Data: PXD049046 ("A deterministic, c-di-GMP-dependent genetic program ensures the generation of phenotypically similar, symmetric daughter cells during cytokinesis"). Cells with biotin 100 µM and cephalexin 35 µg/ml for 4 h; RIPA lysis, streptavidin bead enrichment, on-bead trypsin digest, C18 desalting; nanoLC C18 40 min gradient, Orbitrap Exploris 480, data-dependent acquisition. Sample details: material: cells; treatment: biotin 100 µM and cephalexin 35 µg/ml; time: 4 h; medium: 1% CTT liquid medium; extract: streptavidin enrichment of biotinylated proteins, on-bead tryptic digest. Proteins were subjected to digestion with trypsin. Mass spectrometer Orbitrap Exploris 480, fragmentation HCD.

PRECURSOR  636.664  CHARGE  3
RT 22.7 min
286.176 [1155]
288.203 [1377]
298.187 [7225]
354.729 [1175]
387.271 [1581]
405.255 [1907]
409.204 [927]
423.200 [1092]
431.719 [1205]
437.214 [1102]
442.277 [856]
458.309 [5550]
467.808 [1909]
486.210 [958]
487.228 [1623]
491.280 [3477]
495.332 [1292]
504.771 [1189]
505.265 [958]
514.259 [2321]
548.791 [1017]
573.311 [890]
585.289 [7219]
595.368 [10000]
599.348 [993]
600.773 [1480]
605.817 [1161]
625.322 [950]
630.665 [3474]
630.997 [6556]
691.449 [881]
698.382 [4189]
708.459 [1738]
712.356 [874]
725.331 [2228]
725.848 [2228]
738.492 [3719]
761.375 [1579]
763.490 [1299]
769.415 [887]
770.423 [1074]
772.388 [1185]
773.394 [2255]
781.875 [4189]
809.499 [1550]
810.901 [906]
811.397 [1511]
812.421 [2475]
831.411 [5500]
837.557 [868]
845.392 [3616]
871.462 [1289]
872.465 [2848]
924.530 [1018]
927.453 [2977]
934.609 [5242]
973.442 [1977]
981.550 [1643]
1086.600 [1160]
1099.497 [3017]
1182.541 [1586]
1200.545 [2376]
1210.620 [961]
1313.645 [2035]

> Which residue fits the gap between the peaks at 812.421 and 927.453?
The gap equals 115.032 and corresponds to aspartate (D), which has a residue mass of 115.027.

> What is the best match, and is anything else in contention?
RLEDALNDGDTIHAVIR
Posterior probability: 90%
Alternatives: none

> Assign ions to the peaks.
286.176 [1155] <?>
288.203 [1377] <y2>
298.187 [7225] <y5^2+>
354.729 [1175] <y6^2+>
387.271 [1581] <y3>
405.255 [1907] <y7^2+>
409.204 [927] <?>
423.200 [1092] <?>
431.719 [1205] <?>
437.214 [1102] <?>
442.277 [856] <?>
458.309 [5550] <y4>
467.808 [1909] <?>
486.210 [958] <?>
487.228 [1623] <?>
491.280 [3477] <y9^2+>
495.332 [1292] <?>
504.771 [1189] <?>
505.265 [958] <?>
514.259 [2321] <b4>
548.791 [1017] <y10^2+>
573.311 [890] <?>
585.289 [7219] <b5>
595.368 [10000] <y5>
599.348 [993] <?>
600.773 [1480] <b11^2+>
605.817 [1161] <y11^2+>
625.322 [950] <?>
630.665 [3474] <precursor-18^3+>
630.997 [6556] <precursor-17^3+>
691.449 [881] <?>
698.382 [4189] <b6>
708.459 [1738] <y6>
712.356 [874] <?>
725.331 [2228] <?>
725.848 [2228] <b13^2+>
738.492 [3719] <?>
761.375 [1579] <b14^2+>
763.490 [1299] <?>
769.415 [887] <?>
770.423 [1074] <?>
772.388 [1185] <?>
773.394 [2255] <?>
781.875 [4189] <?>
809.499 [1550] <y7>
810.901 [906] <b15^2+>
811.397 [1511] <y15-17^2+>
812.421 [2475] <b7>
831.411 [5500] <?>
837.557 [868] <?>
845.392 [3616] <?>
871.462 [1289] <?>
872.465 [2848] <?>
924.530 [1018] <y8>
927.453 [2977] <b8>
934.609 [5242] <?>
973.442 [1977] <?>
981.550 [1643] <y9>
1086.600 [1160] <?>
1099.497 [3017] <b10>
1182.541 [1586] <b11-18>
1200.545 [2376] <b11>
1210.620 [961] <y11>
1313.645 [2035] <b12>

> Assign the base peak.
m/z 595.368: y5, the last 5 residues (HAVIR), charge 1+.

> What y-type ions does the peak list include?
y2, y3, y4, y5, y6, y7, y8, y9, y10 and y11.

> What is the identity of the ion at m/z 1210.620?
That's y11 at m/z 1210.620, in other words the last 11 residues (NDGDTIHAVIR), charge 1+.